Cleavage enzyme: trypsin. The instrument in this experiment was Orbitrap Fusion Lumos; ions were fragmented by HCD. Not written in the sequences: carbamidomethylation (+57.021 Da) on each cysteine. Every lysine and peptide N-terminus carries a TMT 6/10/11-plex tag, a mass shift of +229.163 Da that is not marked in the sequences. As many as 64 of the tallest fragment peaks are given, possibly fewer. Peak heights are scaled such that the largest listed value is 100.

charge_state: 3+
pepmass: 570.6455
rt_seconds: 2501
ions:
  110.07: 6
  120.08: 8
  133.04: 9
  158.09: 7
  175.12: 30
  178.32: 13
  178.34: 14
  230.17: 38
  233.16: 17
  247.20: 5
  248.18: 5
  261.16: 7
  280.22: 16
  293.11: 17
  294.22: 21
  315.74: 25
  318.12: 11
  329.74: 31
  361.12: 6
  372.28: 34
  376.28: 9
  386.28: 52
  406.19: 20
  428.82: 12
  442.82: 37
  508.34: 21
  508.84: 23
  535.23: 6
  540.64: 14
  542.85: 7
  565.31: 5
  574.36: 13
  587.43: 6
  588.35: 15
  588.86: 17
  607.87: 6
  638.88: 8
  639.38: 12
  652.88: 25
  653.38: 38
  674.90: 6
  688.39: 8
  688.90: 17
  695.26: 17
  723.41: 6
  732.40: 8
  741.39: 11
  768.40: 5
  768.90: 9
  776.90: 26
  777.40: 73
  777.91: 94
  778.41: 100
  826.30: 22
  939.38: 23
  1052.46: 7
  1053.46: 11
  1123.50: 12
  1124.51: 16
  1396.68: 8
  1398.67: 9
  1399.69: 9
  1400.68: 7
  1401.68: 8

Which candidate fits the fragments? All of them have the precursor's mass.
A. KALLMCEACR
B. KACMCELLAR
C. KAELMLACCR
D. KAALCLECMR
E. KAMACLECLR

Option A: KALLMCEACR. Per candidate, the matched b and y ions number 17 for A, 7 for B, 8 for C, 7 for D and 7 for E.

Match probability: 99%
Ions assigned:
133.04,C(cam) immonium
158.09,y1-NH3
175.12,y1
230.17,cleaved tag
294.22,b1^2+
318.12,y2-NH3
329.74,b2^2+
361.12,internal CEA
386.28,b3^2+
406.19,y3
442.82,b4^2+
508.34,b5^2+
508.84,b5^2+ M+1
535.23,y4
587.43,b1
588.35,b6^2+
588.86,b6^2+ M+1
652.88,b7^2+
653.38,b7^2+ M+1
688.39,b8^2+
695.26,y5
826.30,y6
939.38,y7
1052.46,y8
1123.50,y9
1124.51,y9 M+1